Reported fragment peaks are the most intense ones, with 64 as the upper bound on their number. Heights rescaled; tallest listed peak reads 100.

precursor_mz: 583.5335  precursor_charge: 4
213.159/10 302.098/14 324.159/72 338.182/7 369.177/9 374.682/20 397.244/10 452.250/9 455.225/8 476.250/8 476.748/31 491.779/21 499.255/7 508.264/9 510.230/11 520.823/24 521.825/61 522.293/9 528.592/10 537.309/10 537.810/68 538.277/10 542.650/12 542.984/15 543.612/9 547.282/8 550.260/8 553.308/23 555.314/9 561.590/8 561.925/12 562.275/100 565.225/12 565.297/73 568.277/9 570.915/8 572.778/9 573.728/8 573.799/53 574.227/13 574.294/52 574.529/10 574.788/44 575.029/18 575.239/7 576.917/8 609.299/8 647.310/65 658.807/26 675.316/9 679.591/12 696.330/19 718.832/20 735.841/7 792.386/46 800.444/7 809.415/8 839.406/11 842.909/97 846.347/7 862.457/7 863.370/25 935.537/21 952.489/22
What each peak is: 550.260: y5, 647.310: y6, 324.159: y6^2, 374.682: y7^2, 508.264: y10^2, 658.807: b10^2, 735.841: b12^2, 792.386: b13^2, 528.592: b13^3, 842.909: b14^2, 562.275: b14^3, 499.255: y10-18^2, 696.330: b5-18
Leading candidate: WFKDHYQDPVPGITPSSSNR [0.90]
Elemental formula: C105H151N29O32 | Explained intensity: 35% | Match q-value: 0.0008 | Order taken from the database: W1-V10, P11-G12, S16-R20

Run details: The sample was obtained from Mus musculus. Sample details: strain: mouse embryonic stem cells; material: nuclear extract; treatment: DSSO cross-linking; extract: anti-ARID1A immunoprecipitation, high-pH reversed-phase fractionated. Enzyme: trypsin. Measured on Orbitrap Fusion Lumos (CID).